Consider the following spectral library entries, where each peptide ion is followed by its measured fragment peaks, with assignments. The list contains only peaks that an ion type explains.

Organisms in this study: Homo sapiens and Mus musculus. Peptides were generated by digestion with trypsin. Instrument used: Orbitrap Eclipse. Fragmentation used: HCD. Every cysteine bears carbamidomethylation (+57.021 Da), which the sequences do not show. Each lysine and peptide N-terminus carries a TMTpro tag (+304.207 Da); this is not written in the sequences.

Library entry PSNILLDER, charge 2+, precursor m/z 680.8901
    304.162;100 <y2>
    175.119;30 <y1>
    603.342;25 <b3>
    305.215;18 <tag ion>
    716.426;18 <b4>
    829.509;10 <b5>
    1057.619;7 <b7>
    287.135;6 <y2-NH3>
    419.189;5 <y3>
    688.431;5 <a4>
    532.273;4 <y4>
    286.151;4 <y2-H2O>
Chance of being right: 0.99

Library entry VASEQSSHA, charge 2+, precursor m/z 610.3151
    227.114;100 <y2>
    691.394;77 <b4>
    404.283;71 <b1>
    475.320;56 <b2>
    562.352;47 <b3>
    819.453;47 <b5>
    975.505;39 <b7-H2O>
    906.485;38 <b6>
    209.103;27 <y2-H2O>
    225.098;27 <internal SH>
    993.516;24 <b7>
    314.146;24 <y3>
    376.288;24 <a1>
    888.474;22 <b6-H2O>
    965.521;19 <a7>
    544.342;19 <b3-H2O>
    663.399;18 <a4>
    401.178;15 <y4>
    816.348;14 <y8>
    791.458;13 <a5>
    197.103;13 <internal SH-CO>
    305.214;12 <tag ion>
    673.383;12 <b4-H2O>
    878.489;11 <a6>
    512.210;11 <y5-NH3>
    745.311;9 <y7>
    529.236;8 <y5>
Chance of being right: 0.99